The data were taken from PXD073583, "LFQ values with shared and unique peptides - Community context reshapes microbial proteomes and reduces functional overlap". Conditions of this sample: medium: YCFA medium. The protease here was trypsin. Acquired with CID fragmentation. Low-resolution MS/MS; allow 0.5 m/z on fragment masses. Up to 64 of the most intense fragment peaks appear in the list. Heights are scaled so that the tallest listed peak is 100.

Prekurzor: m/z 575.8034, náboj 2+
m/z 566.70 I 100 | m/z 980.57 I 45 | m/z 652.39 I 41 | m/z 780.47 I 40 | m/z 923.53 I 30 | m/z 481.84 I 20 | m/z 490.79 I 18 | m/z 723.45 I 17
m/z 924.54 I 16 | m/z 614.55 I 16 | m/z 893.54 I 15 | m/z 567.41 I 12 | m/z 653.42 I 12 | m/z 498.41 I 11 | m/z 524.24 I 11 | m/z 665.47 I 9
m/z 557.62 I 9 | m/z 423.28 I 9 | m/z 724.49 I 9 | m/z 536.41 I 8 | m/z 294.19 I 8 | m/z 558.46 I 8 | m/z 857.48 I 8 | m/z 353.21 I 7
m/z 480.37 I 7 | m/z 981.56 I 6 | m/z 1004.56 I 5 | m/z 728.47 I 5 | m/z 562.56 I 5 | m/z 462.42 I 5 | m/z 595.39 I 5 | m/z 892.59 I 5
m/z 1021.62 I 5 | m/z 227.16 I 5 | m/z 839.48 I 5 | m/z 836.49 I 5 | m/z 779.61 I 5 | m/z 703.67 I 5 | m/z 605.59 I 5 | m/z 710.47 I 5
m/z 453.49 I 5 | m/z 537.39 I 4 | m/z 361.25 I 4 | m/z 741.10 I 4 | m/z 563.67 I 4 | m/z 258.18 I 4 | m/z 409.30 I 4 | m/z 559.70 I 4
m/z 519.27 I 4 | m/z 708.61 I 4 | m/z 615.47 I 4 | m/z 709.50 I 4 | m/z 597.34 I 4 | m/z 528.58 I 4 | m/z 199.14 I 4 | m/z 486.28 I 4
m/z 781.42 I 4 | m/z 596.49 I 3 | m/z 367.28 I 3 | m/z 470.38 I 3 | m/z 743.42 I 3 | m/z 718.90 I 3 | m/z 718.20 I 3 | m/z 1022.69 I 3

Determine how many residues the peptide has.
Residue count: 10.

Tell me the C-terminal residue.
The residue is lysine (K).

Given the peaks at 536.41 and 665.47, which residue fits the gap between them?
That is a gap of 129.06, so it matches glutamate (E) (residue mass 129.04).

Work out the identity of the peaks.
258.18 (b3); 294.19 (y2); 353.21 (b4-H2O); 423.28 (y3); 481.84 (y8-H2O²⁺); 486.28 (b5); 490.79 (y8²⁺); 519.27 (y4-NH3); 536.41 (y4); 566.70 (prec-H2O²⁺); 597.34 (b6-H2O); 665.47 (y5); 710.47 (b7-H2O); 728.47 (b7); 780.47 (y6); 781.42 (y6 13C); 839.48 (b8-H2O); 857.48 (b8); 893.54 (y7); 980.57 (y8); 981.56 (y8 13C); 1004.56 (b9)

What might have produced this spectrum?
1. GLSLDEIEFK, 99%